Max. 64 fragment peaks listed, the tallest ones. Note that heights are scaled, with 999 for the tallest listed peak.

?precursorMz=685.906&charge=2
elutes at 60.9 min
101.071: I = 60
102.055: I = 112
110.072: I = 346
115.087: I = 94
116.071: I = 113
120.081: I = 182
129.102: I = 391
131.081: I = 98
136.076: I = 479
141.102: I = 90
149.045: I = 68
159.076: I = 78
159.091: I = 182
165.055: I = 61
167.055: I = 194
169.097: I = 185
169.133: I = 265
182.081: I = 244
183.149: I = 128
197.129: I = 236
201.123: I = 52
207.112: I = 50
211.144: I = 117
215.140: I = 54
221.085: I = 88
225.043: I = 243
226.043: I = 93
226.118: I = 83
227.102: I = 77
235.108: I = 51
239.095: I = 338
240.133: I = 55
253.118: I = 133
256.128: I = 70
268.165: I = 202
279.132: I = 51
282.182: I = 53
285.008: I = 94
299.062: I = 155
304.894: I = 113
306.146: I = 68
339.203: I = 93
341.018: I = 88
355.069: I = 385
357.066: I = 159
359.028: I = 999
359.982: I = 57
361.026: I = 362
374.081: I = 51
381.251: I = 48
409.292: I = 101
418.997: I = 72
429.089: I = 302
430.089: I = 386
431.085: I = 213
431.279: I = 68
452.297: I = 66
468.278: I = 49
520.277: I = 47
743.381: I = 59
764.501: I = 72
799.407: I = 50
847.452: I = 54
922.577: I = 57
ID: SAPLVAKAIAPVAY
Certainty: highly likely, 90%
Mods: none
Formula: C65H107N15O17
Monoisotopic mass: 1369.7969 Da
Intensity explained: 13%
Bonds covered: 7 of 13
Residues whose order the peaks leave open: S1-A2, L4-V5, A6-I9, P11-V12
What each peak is: a2 = 131.081, immonium Y = 136.076, b2 = 159.076, y1 = 182.081, y2-H2O = 235.108, y2 = 253.118, b3 = 256.128, b5 = 468.278, y5 = 520.277, b10 = 922.577

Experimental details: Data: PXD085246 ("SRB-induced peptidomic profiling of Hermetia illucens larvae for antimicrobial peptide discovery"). Sample from Hermetia illucens. Whole larvae collected 24 h after injection were ground in liquid nitrogen and lysed in 8 M urea with protease inhibitor, sonicated and centrifuged; peptides were collected by ultrafiltration and analysed by EASY-nLC 1200 nanoLC-MS/MS on a Q Exactive HF-X. The peptides were analyzed without enzymatic digestion. Instrument used: Q Exactive HF-X. Fragmentation used: HCD.